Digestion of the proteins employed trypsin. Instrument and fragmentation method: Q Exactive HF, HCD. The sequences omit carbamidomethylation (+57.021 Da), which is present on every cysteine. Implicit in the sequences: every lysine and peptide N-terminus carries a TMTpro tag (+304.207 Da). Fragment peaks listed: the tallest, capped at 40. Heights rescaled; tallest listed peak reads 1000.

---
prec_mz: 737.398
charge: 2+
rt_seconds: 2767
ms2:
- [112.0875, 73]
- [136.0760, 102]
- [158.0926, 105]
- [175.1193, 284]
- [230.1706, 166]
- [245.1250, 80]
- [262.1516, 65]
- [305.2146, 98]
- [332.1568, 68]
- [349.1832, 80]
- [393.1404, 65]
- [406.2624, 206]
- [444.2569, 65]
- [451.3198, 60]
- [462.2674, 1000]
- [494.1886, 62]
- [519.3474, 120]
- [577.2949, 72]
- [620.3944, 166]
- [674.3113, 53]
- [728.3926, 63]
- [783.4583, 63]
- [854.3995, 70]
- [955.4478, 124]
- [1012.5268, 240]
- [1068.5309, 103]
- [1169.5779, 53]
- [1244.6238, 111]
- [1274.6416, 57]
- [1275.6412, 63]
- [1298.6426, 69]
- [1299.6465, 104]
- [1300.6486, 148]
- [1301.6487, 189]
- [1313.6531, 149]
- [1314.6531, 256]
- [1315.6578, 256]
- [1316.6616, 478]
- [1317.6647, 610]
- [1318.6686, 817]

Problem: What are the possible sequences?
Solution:
1. TITYNDLSSR - 99%

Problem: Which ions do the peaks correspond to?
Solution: 175.1193 [y(1)]; 262.1516 [y(2)]; 349.1832 [y(3)]; 462.2674 [y(4)]; 577.2949 [y(5)]; 854.3995 [y(7)]; 955.4478 [y(8)]; 1068.5309 [y(9)]; 406.2624 [b(1)]; 519.3474 [b(2)]; 620.3944 [b(3)]; 783.4583 [b(4)]; 1012.5268 [b(6)]; 158.0926 [y(1)-NH3]; 245.1250 [y(2)-NH3]; 332.1568 [y(3)-NH3]; 444.2569 [y(4)-H2O]; 674.3113 [y(6)-NH3]; 728.3926 [p-H2O(2+)]; 393.1404 [internal-YND]; 494.1886 [internal-TYND]; 112.0875 [immonium R-NH3]; 136.0760 [immonium Y]; 305.2146 [intact tag]

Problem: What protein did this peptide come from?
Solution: Phospho-2-dehydro-3-deoxyheptonate aldolase 2, chloroplastic (DHS2, Q00218), residues 457 to 466; number of other genes with the same peptide: 3.

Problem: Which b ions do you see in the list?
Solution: b1, b2, b3, b4 and b6.